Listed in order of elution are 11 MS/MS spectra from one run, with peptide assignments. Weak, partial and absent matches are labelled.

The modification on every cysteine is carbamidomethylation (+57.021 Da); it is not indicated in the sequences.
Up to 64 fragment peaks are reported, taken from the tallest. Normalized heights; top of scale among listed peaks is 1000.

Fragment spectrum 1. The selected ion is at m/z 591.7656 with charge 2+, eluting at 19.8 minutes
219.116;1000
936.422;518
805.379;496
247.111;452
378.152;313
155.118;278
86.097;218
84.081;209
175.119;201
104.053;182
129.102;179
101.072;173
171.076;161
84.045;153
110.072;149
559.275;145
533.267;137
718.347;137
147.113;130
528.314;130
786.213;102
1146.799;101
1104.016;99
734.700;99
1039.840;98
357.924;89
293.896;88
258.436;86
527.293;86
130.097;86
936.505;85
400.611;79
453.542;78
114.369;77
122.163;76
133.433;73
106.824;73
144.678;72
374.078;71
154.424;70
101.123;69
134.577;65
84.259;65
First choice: M(+15.99)VMSQGGTAER, 0.99
Annotation:
175.119  y(1)
533.267  y(5)
718.347  y(7)
805.379  y(8)
936.422  y(9)
247.111  b(2)
378.152  b(3)
219.116  a(2)
84.045  immonium E-H2O
101.072  immonium Q
104.053  immonium M

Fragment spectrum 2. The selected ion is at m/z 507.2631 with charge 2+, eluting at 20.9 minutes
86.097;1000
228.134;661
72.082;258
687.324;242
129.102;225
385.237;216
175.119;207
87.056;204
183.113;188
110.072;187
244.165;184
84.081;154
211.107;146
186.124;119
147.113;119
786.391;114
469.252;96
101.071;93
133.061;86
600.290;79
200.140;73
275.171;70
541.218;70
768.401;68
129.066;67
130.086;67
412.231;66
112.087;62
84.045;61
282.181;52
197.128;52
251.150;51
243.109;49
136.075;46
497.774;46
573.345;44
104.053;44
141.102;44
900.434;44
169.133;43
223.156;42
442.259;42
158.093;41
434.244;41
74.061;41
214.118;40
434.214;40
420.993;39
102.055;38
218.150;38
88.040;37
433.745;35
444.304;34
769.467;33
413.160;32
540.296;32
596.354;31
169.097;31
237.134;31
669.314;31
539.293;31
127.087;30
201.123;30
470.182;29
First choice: LNVSMGHGAK, 0.99
Annotation:
147.113  y(1)
218.150  y(2)
275.171  y(3)
412.231  y(4)
469.252  y(5)
600.290  y(6)
687.324  y(7)
786.391  y(8)
900.434  y(9)
228.134  b(2)
434.214  b(9)^2
129.102  y(1)-H2O
130.086  y(1)-NH3
201.123  y(2)-NH3
669.314  y(7)-H2O
211.107  b(2)-NH3
200.140  a(2)
101.071  internal-GA-CO
129.066  internal-GA
186.124  internal-NV-CO
214.118  internal-NV
413.160  internal-SMGH
72.082  immonium V
84.081  immonium K-NH3
86.097  immonium L/I
87.056  immonium N
104.053  immonium M
110.072  immonium H

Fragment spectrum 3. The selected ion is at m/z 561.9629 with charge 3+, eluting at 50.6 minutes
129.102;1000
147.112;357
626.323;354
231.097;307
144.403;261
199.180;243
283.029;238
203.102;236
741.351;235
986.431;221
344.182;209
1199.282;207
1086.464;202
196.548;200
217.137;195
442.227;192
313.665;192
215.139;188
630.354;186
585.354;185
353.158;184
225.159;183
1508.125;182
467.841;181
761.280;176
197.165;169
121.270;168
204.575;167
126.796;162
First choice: KLTEIINMDHENVK, 0.90
Annotation:
147.112  y(1)
626.323  y(5)
313.665  y(5)^2
741.351  y(6)
986.431  y(8)
585.354  b(5)
129.102  y(1)-H2O
225.159  b(2)-NH3
344.182  internal-LTE

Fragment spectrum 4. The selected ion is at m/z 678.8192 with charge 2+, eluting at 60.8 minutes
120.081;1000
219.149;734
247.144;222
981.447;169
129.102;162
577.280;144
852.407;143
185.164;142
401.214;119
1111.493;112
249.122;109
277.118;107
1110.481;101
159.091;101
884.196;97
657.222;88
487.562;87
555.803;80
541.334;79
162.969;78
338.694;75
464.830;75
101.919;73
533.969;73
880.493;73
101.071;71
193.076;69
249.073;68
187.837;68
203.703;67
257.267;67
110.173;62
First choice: VFEEFQTAEEK, 0.90
Annotation:
577.280  y(5)
852.407  y(7)
981.447  y(8)
1110.481  y(9)
247.144  b(2)
129.102  y(1)-H2O
219.149  a(2)
249.122  internal-FE-CO
277.118  internal-FE
101.071  immonium Q
120.081  immonium F
1111.493  y(9) iso1

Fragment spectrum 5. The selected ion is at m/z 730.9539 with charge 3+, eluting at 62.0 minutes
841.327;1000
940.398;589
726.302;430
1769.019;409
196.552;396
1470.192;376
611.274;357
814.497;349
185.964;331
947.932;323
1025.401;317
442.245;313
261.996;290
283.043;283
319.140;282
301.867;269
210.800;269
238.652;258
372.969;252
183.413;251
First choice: FCHVGPDDCYVDDGESYR, 0.60; other, 0.40
Annotation:
611.274  y(5)
726.302  y(6)
841.327  y(7)
940.398  y(8)

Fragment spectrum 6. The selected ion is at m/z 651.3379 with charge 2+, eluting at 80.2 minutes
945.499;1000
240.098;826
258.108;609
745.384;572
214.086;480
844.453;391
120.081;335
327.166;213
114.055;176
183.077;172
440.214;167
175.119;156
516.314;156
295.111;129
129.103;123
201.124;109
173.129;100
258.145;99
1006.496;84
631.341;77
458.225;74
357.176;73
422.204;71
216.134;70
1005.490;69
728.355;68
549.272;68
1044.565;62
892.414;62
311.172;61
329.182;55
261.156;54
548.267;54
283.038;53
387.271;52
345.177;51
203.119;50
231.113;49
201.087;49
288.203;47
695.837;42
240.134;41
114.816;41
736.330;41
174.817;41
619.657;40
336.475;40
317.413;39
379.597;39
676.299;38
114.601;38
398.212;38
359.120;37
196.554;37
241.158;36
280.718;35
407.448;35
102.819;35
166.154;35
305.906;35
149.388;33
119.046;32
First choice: (+42.01)-ASGVTVNDEVIR, 0.99
Annotation:
175.119  y(1)
288.203  y(2)
387.271  y(3)
516.314  y(4)
631.341  y(5)
745.384  y(6)
844.453  y(7)
945.499  y(8)
1044.565  y(9)
114.055  b(1)
201.087  b(2)
258.108  b(3)
357.176  b(4)
458.225  b(5)
728.355  y(6)-NH3
183.077  b(2)-H2O
240.098  b(3)-H2O
440.214  b(5)-H2O
329.182  a(4)
173.129  internal-VT-CO
201.124  internal-VT
240.134  internal-GVT-H2O
258.145  internal-GVT
345.177  internal-SGVT
359.120  internal-NDE

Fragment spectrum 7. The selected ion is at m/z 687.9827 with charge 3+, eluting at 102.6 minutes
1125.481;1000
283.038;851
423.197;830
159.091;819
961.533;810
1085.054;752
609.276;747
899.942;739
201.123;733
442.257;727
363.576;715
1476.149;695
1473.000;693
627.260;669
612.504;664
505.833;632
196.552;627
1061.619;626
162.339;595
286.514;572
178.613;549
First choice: HGEVWQTVCDTDWTLSK, 0.60; other, 0.40
Annotation:
1125.481  y(9)
423.197  b(4)
609.276  b(5)
159.091  immonium W

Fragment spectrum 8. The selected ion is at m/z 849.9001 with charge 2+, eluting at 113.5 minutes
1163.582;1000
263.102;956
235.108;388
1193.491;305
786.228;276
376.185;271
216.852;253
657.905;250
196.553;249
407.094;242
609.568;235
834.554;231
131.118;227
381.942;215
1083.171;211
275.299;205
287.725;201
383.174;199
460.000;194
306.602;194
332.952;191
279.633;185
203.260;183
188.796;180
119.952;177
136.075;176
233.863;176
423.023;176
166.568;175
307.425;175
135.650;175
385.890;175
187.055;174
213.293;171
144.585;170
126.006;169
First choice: DFLCPVAWYEDRK, 0.90
Annotation:
1163.582  y(9)
263.102  b(2)
376.185  b(3)
235.108  a(2)
136.075  immonium Y

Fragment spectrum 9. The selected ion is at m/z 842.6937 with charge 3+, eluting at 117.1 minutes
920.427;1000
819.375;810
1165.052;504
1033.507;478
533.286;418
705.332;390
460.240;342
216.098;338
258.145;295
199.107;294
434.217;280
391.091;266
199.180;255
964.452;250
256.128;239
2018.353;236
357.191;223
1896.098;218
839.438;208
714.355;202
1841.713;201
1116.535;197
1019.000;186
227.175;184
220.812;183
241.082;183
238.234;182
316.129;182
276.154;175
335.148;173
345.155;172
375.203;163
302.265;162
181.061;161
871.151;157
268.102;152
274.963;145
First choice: SQWGTVCDDEWELTNGDVVCR, 0.90
Annotation:
335.148  y(2)
434.217  y(3)
533.286  y(4)
705.332  y(6)
819.375  y(7)
920.427  y(8)
1033.507  y(9)
216.098  b(2)
258.145  internal-GTV
345.155  internal-WGT
391.091  internal-CDD

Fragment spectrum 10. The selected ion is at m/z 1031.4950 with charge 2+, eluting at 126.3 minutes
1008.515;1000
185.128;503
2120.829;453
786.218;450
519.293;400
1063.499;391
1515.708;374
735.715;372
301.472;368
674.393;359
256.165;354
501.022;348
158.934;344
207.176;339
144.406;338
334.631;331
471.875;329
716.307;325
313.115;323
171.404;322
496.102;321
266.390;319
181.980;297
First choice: IAAEYYDDLPQYTSWVK, 0.90
Annotation:
519.293  y(4)
1008.515  y(8)
185.128  b(2)
256.165  b(3)

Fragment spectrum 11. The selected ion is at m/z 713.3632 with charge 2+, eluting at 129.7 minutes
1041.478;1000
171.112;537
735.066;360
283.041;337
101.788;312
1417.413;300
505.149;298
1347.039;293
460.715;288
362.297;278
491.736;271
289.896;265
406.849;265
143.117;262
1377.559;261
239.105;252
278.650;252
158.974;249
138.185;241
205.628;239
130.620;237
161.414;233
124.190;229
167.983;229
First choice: GILTPNFMEFTR, 0.60; other, 0.40
Annotation:
1041.478  y(8)
171.112  b(2)
143.117  a(2)

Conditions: Source organism: Sparus aurata. Sample details: material: liver; trial: net handling; time: 45 days. The peptides result from digestion with trypsin. Acquired on Q Exactive.